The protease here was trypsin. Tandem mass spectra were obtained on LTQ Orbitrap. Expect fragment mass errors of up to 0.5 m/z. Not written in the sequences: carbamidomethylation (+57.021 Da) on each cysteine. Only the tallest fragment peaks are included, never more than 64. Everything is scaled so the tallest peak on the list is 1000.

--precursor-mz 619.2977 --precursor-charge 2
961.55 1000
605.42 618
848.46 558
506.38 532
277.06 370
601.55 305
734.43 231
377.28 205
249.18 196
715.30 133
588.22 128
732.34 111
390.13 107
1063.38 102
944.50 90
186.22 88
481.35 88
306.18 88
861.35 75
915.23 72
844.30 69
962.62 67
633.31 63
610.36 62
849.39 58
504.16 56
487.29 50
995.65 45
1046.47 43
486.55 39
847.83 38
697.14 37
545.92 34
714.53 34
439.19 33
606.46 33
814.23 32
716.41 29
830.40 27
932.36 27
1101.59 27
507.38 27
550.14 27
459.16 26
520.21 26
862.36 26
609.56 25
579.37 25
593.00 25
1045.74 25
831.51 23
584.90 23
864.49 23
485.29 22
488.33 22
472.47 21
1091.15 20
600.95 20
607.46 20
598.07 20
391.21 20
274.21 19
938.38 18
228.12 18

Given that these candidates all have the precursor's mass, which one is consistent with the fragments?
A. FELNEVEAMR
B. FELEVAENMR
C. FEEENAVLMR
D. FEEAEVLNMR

A, that is, FELNEVEAMR. Matches (b and y ions) = 17 for A, 9 for B, 7 for C and 8 for D.

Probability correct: 0.99
Marked peaks:
a2 249.18
b2 277.06
y2 306.18
y3 377.28
b3 390.13
b3 iso1 391.21
y8^2+ 481.35
b4-NH3 487.29
b4 504.16
y4 506.38
y4 iso1 507.38
y9^2+ 545.92
y5-NH3 588.22
y5 605.42
y5 iso1 606.46
parent-H2O^2+ 610.36
b5 633.31
b6-NH3 715.30
b6 732.34
y6 734.43
y7-H2O 830.40
b7-NH3 844.30
y7 848.46
y7 iso1 849.39
b7 861.35
b7 iso1 862.36
b8 932.36
y8-NH3 944.50
y8 961.55
y8 iso1 962.62
b9-NH3 1046.47
b9 1063.38